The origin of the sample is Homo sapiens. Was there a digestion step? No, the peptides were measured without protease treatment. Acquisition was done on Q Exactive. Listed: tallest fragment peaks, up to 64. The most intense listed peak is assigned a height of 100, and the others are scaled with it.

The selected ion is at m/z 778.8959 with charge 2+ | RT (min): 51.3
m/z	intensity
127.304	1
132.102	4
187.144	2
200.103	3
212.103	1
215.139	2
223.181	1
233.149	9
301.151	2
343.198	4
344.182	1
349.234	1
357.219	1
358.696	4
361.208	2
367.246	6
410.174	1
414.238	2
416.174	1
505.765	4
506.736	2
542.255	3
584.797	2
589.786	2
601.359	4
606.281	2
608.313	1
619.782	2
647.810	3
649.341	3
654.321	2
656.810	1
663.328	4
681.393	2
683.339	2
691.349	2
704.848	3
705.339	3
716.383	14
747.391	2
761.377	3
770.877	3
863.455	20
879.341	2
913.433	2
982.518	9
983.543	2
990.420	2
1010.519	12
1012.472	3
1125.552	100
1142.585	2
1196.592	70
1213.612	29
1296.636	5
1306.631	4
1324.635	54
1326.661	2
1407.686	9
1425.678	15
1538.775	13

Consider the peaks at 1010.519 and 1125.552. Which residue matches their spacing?
Observed 115.033, residue mass 115.027, matched to aspartate (D).

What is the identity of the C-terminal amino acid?
Residue: leucine or isoleucine (L/I).

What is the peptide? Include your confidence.
LPRPHDFFDAQTL - confident

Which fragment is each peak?
| m/z | ion |
|---|---|
| 132.102 | y1+ |
| 233.149 | y2+ |
| 361.208 | y3+ |
| 367.246 | b3+ |
| 601.359 | b5+ |
| 716.383 | b6+ |
| 358.696 | b6++ |
| 863.455 | b7+ |
| 1010.519 | b8+ |
| 505.765 | b8++ |
| 1125.552 | b9+ |
| 1196.592 | b10+ |
| 1324.635 | b11+ |
| 1425.678 | b12+ |
| 215.139 | y2-H2O+ |
| 343.198 | y3-H2O+ |
| 344.182 | y3-NH3+ |
| 414.238 | y4-H2O+ |
| 349.234 | b3-H2O+ |
| 589.786 | b10-H2O++ |
| 1306.631 | b11-H2O+ |
| 654.321 | b11-NH3++ |
| 1407.686 | b12-H2O+ |
| 200.103 | internal AQ |
| 301.151 | internal AQT |
| 410.174 | internal DFF |
| 416.174 | internal DAQT |

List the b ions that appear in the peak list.
b3, b5, b6, b7, b8, b9, b10, b11 and b12.

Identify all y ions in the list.
y1, y2 and y3.